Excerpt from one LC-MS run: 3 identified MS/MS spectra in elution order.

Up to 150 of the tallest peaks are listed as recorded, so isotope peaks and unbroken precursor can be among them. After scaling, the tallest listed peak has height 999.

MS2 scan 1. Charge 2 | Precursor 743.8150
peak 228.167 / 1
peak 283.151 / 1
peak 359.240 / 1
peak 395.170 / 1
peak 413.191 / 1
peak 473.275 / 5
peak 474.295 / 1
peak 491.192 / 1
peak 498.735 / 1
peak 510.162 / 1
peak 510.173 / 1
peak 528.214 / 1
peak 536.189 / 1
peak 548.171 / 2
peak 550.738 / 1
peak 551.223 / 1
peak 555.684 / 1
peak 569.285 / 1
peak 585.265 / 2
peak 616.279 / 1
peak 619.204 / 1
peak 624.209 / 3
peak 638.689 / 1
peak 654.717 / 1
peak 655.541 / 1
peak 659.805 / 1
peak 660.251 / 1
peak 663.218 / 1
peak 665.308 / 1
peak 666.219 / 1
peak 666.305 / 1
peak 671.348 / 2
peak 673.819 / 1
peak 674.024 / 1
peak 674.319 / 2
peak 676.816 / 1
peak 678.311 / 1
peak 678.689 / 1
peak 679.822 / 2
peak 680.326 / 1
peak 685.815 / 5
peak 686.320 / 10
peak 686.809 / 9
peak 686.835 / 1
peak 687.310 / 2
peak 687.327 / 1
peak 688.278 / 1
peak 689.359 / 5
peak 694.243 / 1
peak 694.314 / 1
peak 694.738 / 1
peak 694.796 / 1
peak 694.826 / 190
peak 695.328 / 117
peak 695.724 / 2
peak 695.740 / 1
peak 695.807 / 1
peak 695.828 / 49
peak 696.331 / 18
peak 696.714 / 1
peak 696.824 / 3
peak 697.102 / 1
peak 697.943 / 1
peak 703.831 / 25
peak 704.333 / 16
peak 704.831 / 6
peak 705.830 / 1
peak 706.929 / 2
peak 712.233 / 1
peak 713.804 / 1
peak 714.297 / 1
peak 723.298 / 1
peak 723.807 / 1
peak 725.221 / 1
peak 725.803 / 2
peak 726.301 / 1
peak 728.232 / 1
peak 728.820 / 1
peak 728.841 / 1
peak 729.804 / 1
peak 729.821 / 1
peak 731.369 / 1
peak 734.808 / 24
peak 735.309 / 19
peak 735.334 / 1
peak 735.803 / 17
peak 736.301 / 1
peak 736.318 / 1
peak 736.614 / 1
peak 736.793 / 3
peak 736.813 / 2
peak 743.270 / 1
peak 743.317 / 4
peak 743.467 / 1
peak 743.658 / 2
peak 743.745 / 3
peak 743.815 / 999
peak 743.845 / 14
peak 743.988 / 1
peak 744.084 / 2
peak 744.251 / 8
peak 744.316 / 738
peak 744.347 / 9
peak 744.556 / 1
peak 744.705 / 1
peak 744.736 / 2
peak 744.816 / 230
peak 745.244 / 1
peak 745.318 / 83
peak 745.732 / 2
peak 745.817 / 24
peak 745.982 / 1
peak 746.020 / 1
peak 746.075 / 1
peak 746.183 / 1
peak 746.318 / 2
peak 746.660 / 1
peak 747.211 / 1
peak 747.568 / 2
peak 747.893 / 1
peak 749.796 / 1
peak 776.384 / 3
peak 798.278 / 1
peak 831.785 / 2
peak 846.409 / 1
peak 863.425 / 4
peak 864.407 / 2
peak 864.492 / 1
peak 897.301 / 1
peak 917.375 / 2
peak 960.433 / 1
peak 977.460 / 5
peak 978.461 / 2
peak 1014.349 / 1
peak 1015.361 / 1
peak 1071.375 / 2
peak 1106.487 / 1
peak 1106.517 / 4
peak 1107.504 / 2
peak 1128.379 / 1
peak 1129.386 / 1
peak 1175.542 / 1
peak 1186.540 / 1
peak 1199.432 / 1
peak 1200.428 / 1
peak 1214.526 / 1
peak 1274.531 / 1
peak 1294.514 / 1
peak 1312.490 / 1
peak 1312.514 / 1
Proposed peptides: {"RGS[Phospho]ENSSSEGGALR": 0.90}
Fragment annotation: 283.15 is b3-H3PO4, 359.24 is y3, 473.28 is y5, 510.17 is b4, 536.19 is b10 2+, 551.22 is b12-H3PO4 2+, 555.68 is b11-H2O 2+, 624.21 is b5, 671.35 is y7-H2O, 689.36 is y7, 694.83 is parent-H3PO4 2+, 695.33 is parent-H3PO4 2+ isotope, 734.81 is parent-H2O 2+, 735.31 is parent-H2O 2+ isotope, 743.82 is parent 2+, 776.38 is y8, 798.28 is b7, 863.43 is y9, 960.43 is y10-NH3, 977.46 is y10, 978.46 is y10 isotope, 1014.35 is b9, 1015.36 is b9 isotope, 1071.38 is b10, 1106.52 is y11, 1128.38 is b11, 1129.39 is b11 isotope, 1175.54 is y12-H3PO4, 1199.43 is b12, 1200.43 is b12 isotope, 1214.53 is b13-H3PO4, 1294.51 is b13-H2O, 1312.51 is b13

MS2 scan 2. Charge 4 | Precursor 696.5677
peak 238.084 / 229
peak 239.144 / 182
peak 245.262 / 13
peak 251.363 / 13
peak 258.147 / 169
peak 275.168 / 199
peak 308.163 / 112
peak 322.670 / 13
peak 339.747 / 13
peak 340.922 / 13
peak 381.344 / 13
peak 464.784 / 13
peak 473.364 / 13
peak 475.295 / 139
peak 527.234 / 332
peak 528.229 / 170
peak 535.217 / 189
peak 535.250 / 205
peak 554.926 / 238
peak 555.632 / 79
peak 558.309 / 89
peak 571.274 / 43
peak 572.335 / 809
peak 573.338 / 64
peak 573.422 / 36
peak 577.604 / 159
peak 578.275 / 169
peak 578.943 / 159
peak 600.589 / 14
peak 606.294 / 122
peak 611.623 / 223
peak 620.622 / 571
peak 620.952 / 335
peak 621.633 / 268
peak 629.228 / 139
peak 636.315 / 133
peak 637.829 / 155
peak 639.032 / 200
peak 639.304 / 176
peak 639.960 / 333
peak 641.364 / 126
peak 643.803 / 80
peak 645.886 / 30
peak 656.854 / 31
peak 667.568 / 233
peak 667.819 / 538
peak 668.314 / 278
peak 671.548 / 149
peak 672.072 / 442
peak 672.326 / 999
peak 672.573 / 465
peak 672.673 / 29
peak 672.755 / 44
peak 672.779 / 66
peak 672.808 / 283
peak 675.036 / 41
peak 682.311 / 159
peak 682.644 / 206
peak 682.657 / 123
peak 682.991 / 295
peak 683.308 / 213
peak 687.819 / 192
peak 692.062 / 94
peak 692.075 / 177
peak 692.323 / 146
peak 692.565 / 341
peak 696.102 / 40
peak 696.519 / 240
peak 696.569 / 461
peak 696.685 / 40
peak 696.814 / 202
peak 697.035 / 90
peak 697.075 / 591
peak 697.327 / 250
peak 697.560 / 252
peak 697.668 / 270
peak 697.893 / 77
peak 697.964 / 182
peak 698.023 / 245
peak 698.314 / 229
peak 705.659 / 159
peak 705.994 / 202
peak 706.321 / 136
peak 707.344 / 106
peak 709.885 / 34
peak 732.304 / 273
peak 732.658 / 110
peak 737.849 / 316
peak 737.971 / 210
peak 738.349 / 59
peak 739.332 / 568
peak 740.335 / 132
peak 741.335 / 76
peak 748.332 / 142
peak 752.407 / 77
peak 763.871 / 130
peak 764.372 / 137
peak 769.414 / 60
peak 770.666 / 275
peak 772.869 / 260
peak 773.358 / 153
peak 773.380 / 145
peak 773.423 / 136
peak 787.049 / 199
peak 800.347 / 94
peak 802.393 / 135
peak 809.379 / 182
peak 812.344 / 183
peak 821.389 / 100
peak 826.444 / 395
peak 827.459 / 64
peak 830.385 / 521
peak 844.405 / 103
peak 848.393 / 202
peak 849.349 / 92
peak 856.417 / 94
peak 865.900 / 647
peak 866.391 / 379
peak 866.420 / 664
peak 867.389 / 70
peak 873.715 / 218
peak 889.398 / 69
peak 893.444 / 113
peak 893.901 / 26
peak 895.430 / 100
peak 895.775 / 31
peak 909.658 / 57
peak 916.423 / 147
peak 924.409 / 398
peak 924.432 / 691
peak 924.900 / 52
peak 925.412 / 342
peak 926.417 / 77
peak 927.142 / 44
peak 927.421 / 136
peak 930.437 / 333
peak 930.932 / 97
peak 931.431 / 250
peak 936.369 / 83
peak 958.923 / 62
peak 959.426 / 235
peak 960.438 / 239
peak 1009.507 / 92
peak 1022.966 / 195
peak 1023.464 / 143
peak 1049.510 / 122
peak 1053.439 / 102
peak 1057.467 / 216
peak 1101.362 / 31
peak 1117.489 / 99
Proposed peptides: {"DAAAHLQTSHKPSAEDAEGQS[Phospho]PLSQK": 0.98}
Fragment annotation: 258.15 is y2-NH3, 275.17 is y2, 475.30 is y4, 527.23 is y9 2+, 571.27 is y11-H3PO4 2+, 572.34 is y5, 573.34 is y5 isotope, 577.60 is b17 3+, 620.62 is b18 3+, 620.95 is b18 3+ isotope, 641.36 is y6-H3PO4, 672.07 is parent-H3PO4 4+, 672.33 is parent-H3PO4 4+ isotope, 672.57 is parent-H3PO4 4+ 2nd isotope, 682.31 is b20 3+, 682.64 is b20 3+ isotope, 692.06 is parent-H2O 4+, 692.32 is parent-NH3 4+, 696.57 is parent 4+, 696.81 is parent 4+ isotope, 707.34 is b7, 737.97 is b21 3+, 739.33 is y6, 740.34 is y6 isotope, 741.34 is y6 2nd isotope, 763.87 is b15-H2O 2+, 764.37 is b15-NH3 2+, 769.41 is y7-H3PO4, 772.87 is b15 2+, 773.36 is y21 3+, 812.34 is y15 2+, 821.39 is b16-H2O 2+, 826.44 is y8-H3PO4, 830.39 is b16 2+, 865.90 is b17 2+, 866.39 is y24 3+, 895.43 is b9, 924.41 is y8, 925.41 is y8 isotope, 926.42 is y8 2nd isotope, 930.44 is b18 2+, 930.93 is b18 2+ isotope, 958.92 is b19 2+, 1022.97 is b20 2+, 1023.46 is b20 2+ isotope, 1053.44 is y9, 1057.47 is b21-H3PO4 2+

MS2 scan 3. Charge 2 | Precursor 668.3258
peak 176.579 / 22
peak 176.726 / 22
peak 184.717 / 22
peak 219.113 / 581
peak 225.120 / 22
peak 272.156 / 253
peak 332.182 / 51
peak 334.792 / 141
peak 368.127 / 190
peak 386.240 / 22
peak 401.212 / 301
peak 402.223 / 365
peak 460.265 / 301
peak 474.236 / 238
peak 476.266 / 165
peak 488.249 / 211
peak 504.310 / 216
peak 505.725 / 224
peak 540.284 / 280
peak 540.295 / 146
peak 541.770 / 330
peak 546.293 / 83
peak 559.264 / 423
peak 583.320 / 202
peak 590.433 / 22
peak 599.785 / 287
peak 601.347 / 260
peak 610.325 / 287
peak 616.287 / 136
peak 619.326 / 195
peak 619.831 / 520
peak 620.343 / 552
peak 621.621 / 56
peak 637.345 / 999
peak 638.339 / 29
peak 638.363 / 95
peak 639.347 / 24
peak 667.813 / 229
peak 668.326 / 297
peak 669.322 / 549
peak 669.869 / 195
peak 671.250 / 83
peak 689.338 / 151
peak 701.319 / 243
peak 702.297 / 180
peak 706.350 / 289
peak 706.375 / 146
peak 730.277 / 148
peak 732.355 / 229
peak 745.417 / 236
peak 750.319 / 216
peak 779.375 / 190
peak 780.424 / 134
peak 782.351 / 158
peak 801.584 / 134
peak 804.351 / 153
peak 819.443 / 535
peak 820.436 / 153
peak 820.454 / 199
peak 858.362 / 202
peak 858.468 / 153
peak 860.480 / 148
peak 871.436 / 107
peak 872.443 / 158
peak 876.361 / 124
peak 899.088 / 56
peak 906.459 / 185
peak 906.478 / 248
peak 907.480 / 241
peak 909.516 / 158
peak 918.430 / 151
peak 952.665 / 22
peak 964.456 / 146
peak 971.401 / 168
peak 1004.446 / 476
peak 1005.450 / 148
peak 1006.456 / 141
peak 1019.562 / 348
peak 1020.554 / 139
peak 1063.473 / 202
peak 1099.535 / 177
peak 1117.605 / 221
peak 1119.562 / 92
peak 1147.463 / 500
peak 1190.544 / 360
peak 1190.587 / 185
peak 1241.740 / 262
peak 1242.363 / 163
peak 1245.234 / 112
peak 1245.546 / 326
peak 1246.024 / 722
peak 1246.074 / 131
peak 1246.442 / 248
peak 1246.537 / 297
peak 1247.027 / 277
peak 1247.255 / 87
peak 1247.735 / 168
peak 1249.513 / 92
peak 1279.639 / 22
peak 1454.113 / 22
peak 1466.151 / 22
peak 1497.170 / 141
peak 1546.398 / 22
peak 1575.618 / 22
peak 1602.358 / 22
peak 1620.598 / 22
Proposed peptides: {"FALSLS[Phospho]PGAHQK": 0.99}
Fragment annotation: 219.11 is b2, 401.21 is b4-H2O, 540.28 is y5, 546.29 is b11-H3PO4 2+, 559.26 is y10 2+, 619.33 is parent-H3PO4 2+, 637.35 is y6, 668.33 is parent 2+, 706.38 is y7-H3PO4, 804.35 is y7, 819.44 is y8-H3PO4, 820.45 is y8-H3PO4 isotope, 906.48 is y9-H3PO4, 907.48 is y9-H3PO4 isotope, 1004.45 is y9, 1005.45 is y9 isotope, 1006.46 is y9 2nd isotope, 1019.56 is y10-H3PO4, 1099.54 is y10-H2O

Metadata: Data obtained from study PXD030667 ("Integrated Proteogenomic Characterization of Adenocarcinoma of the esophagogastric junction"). The sample under study is from Homo sapiens. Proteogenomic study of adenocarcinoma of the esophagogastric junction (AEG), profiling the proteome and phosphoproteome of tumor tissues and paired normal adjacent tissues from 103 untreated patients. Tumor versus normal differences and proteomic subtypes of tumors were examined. Cleavage enzyme: trypsin. Data acquired on autoflex.